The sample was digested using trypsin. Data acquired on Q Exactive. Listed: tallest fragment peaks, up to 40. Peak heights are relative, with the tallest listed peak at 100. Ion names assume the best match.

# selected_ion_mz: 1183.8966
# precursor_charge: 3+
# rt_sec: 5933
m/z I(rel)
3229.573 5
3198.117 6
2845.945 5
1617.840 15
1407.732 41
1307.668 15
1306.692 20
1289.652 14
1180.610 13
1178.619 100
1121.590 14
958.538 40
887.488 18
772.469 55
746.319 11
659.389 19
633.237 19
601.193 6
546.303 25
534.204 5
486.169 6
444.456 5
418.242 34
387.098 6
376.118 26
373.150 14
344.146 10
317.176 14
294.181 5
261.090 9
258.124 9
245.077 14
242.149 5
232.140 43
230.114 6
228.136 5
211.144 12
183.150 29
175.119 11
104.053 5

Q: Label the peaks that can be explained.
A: y(1) +R at 175.12 | y(2) +G at 232.14 | y(4) +SV at 418.24 | y(5) +Q at 546.30 | y(6) +L at 659.39 | y(7) +L at 772.47 | y(8) +D at 887.49 | y(9) +A at 958.54 | y(10) +Y at 1121.59 | y(11) +G at 1178.62 | y(12) +Q at 1306.69 | y(13) +T at 1407.73 | y(15) +PI at 1617.84 | b(2) +ME at 261.09 | b(3) +D at 376.12 | b(5) +WA at 633.24 | b(6) +L at 746.32 | y(12)-NH3 at 1289.65 | int PI-CO at 183.15 | int PI at 211.14 | int LN at 228.14 | int TQ at 230.11 | int LQ at 242.15 | int ED at 245.08 | int WA at 258.12 | int VDE at 344.15 | int DWA at 373.15 | M immonium at 104.05

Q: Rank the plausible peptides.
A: MEDWALQC(+57.02)DVDEVLNNPITQGYADLLQSVGR
Estimated probability: 0.99